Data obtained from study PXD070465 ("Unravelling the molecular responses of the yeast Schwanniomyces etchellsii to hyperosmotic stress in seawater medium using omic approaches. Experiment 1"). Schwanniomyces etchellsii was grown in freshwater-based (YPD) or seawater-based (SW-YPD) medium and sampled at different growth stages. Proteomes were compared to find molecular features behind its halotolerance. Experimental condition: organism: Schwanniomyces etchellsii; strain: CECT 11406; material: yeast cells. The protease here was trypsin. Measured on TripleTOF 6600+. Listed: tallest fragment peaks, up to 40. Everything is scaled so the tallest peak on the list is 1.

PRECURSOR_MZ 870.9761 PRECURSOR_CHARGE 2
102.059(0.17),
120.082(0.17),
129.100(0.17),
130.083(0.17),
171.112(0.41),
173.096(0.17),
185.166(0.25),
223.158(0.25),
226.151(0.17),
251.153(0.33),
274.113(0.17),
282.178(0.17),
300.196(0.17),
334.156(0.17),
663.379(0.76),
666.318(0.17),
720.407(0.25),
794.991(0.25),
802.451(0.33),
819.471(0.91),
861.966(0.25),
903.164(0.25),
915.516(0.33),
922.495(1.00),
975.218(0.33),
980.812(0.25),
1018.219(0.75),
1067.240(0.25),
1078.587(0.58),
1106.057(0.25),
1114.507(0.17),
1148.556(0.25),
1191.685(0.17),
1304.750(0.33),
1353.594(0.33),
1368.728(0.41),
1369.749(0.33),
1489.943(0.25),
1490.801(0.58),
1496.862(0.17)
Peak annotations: 171.112: int. LG, 223.158: a2, 251.153: b2, 663.379: b6, 720.407: b7, 802.451: y14²⁺, 819.471: b8, 861.966: precursor-H2O²⁺, 922.495: y7, 1078.587: y9, 1191.685: y10, 1304.750: y11, 1490.801: y13
Top hit: HLGELLGVPHDLVWR, 90%
Calculated monoisotopic mass: 1739.9471 Da
Matched intensity: 48%
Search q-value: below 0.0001
Stretches of unproven order: G3-E4, P9-R15